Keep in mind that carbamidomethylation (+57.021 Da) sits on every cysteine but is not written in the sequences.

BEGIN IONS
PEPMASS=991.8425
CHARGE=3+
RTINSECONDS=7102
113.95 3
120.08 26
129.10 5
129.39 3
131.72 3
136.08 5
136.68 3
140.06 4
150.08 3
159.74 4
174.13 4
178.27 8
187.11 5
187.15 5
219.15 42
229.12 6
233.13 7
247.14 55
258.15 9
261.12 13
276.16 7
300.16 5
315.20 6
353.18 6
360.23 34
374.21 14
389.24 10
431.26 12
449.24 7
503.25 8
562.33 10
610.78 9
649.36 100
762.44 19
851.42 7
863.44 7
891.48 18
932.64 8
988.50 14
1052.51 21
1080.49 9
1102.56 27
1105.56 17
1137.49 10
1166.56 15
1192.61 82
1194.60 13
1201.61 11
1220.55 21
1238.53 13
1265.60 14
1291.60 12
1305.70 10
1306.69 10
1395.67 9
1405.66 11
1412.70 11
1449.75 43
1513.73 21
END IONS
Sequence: FVLAPLTHISSNDDGTISDVELPYIEK
Certainty: good
Not ruled out: none
Elemental formula: C134H209N31O45
Error: +1.3 ppm
Intensity explained: 57%
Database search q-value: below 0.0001
Order not shown by the fragments: F1-V2, P5-T16, D19-V20, P23-Y24, E26-K27
Marked peaks:
m/z 276.16: y2
m/z 389.24: y3
m/z 649.36: y5
m/z 762.44: y6
m/z 891.48: y7
m/z 1105.56: y9
m/z 1192.61: y10
m/z 1305.70: y11
m/z 247.14: b2
m/z 360.23: b3
m/z 431.26: b4
m/z 129.10: y1-H2O
m/z 258.15: y2-H2O
m/z 219.15: a2
m/z 229.12: internal-VE
m/z 233.13: internal-PY-CO
m/z 261.12: internal-PY
m/z 374.21: internal-LPY
m/z 503.25: internal-ELPY
m/z 562.33: internal-PLTHI
m/z 120.08: immonium F
m/z 136.08: immonium Y

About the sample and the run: Origin (species): Staphylococcus aureus. Digestion protease: trypsin. For these measurements the instrument was Orbitrap Fusion Lumos.